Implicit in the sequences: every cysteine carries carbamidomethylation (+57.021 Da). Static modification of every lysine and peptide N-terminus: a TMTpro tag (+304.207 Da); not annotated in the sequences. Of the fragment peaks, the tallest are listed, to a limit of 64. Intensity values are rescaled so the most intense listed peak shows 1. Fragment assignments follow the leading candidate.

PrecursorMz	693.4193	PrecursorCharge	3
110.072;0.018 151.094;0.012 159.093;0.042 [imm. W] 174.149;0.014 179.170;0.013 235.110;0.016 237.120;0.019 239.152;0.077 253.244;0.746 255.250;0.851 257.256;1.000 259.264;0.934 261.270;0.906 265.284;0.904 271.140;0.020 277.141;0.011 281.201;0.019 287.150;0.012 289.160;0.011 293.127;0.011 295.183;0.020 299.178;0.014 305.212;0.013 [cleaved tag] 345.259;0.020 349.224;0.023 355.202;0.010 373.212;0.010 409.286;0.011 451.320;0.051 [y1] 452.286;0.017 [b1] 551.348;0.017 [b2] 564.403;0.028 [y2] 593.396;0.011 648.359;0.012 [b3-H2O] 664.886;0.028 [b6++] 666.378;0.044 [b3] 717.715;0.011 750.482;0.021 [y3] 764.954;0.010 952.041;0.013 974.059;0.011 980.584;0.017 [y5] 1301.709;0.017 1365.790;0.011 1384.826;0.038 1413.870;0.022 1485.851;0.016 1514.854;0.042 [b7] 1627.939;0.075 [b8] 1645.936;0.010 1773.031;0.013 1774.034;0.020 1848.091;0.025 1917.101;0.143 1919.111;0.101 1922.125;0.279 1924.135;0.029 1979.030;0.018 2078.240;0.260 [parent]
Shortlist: {"FVDKTEWIK": 0.90}
Modifications: only the fixed ones
Formula: C80[13C]21H159N15[15N]6O24
Mass error: -1.6 ppm
Bond coverage: 7 of 8
From protein: Proteasome adapter and scaffold protein ECM29 (Ecpas, A0A9J7JAL6)
Organism: Cricetulus griseus

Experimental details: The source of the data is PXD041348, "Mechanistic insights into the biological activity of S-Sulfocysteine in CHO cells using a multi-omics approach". The sample was taken from Cricetulus griseus. Sample details: run type: fraction series; strain: CHO-K1 GS; material: cells; extract: tryptic peptides, high pH reversed-phase fraction; fraction: fraction 4. The peptides come from proteins digested with trypsin. MS/MS acquired on timsTOF Pro.